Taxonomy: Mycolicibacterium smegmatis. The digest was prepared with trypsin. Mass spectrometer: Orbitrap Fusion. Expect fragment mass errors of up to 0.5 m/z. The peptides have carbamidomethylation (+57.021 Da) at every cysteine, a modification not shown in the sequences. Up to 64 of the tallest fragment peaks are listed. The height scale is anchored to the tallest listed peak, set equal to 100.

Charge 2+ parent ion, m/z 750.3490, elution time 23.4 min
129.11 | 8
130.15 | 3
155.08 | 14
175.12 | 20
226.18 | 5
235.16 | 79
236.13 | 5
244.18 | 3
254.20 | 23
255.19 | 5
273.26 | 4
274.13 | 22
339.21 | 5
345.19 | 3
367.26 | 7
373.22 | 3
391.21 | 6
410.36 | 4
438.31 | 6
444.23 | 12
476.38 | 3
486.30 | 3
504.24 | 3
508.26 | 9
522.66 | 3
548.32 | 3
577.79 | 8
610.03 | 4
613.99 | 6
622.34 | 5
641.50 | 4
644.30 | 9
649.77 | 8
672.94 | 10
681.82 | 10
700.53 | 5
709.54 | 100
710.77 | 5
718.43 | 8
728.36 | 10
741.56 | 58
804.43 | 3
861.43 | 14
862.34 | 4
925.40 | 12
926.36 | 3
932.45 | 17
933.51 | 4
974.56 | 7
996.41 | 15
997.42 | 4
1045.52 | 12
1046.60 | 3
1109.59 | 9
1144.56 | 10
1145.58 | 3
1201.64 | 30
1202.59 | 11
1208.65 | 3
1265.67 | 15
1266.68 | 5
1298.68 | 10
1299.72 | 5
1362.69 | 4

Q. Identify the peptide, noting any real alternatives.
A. HPGVLAGSASDM(ox)ADR, probability 0.99

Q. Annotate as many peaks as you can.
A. b2 (235.16); precursor-H2O 2+ (741.56); b3-H2O (274.13); y1 (175.12); y10 (996.41); y13 (1265.67); y9 (925.40); y14 2+ (681.82); y14-H2O 2+ (672.94); y11 (1109.59); y4 (508.26); b11-H2O (974.56); b4 (391.21); y13 13C (1266.68); y10 13C (997.42); y14 (1362.69); b5 (504.24); y12 (1208.65); y9 13C (926.36); a5 (476.38); b5-H2O (486.30); b4-H2O (373.22)

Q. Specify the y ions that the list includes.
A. y1, y4, y9, y10, y11, y12, y13 and y14.

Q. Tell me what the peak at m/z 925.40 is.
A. That peak, m/z 925.40, is y9: the last 9 residues (GSASDMADR), charge 1+.